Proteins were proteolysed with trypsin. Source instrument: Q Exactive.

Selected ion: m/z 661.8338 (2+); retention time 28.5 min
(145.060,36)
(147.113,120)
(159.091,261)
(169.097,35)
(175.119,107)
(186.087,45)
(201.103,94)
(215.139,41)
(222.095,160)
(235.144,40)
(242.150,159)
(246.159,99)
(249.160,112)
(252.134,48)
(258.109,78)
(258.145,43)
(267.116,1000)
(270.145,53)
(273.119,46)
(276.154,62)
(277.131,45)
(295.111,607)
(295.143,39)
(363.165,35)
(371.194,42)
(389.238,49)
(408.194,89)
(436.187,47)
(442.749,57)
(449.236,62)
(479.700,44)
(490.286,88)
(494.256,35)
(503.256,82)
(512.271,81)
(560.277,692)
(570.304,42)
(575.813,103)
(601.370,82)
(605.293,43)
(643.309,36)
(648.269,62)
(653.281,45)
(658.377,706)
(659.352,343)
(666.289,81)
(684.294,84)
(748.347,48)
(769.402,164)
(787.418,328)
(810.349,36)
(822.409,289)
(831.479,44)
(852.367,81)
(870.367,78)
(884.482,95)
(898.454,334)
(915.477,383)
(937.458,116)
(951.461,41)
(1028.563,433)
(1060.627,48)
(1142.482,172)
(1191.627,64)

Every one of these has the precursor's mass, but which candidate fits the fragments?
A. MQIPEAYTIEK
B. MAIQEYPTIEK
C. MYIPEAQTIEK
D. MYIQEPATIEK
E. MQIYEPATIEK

Selected: D, MYIQEPATIEK. Ion types: b and y; matched: 5 for A, 5 for B, 9 for C, 11 for D and 7 for E.

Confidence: confident
Fragment ions: 147.113 (y1+); 169.097 (int. PA); 215.139 (int. TI); 242.150 (int. IQ); 252.134 (int. PAT-H2O); 258.109 (int. QE); 258.145 (y2-H2O+); 267.116 (a2+); 270.145 (int. PAT); 276.154 (y2+); 295.111 (b2+); 371.194 (int. IQE); 389.238 (y3+); 408.194 (b3+); 449.236 (y8-H2O++); 490.286 (y4+); 512.271 (int. PATIE); 648.269 (b5-NH3+); 658.377 (y6+); 769.402 (y7-H2O+); 787.418 (y7+); 898.454 (y8-NH3+); 915.477 (y8+); 1028.563 (y9+); 1191.627 (y10+)